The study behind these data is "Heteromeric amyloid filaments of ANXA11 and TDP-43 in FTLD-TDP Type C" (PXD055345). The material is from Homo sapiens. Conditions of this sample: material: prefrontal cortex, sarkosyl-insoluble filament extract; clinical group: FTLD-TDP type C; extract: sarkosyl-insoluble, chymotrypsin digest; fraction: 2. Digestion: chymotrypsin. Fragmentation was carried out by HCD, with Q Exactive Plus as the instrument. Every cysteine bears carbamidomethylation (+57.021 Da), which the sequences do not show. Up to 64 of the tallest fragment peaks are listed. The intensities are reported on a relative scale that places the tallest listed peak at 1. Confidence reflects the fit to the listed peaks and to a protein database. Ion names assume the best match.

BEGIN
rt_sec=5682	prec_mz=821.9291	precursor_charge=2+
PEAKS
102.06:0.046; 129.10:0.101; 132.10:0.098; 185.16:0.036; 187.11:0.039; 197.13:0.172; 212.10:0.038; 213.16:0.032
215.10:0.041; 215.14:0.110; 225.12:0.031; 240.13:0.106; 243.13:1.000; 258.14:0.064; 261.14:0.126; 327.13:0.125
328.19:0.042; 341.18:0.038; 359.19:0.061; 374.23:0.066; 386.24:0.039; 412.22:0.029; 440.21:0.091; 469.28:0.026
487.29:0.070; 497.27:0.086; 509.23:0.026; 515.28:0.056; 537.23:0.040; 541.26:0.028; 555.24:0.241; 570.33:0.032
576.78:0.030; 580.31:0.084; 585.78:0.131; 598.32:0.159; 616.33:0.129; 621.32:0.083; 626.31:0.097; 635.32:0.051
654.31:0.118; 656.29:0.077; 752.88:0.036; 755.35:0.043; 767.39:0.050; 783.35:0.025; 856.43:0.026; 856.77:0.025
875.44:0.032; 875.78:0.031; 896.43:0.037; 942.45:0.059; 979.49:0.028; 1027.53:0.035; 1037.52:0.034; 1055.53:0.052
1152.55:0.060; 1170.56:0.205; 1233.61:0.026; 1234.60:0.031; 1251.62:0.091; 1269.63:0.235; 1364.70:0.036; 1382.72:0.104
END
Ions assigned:
132.10 y1
261.14 y2
374.23 y3
1027.53 y9
258.14 b2
515.28 b5
616.33 b6
942.45 b9
1055.53 b10
1170.56 b11
585.78 b11^2
1269.63 b12
635.32 b12^2
1382.72 b13
243.13 y2-H2O
240.13 b2-H2O
497.27 b5-H2O
598.32 b6-H2O
1037.52 b10-H2O
1152.55 b11-H2O
576.78 b11-H2O^2
1251.62 b12-H2O
626.31 b12-H2O^2
1364.70 b13-H2O
102.06 a1
487.29 a5
185.16 int VI-CO
187.11 int DV-CO
197.13 int LT-H2O
212.10 int PN
213.16 int VI
215.10 int DV
215.14 int LT
327.13 int PND
328.19 int IDV
359.19 int SGLT
386.24 int KSGL
440.21 int PNDI
555.24 int PNDID
654.31 int PNDIDV
Peptide call: EKSGLTPNDIDVIEL, 99%
Formula: C71H119N17O27
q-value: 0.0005
Taxon: Homo sapiens
Stretches of unproven order: E1-K2, S3-L5, P7-D9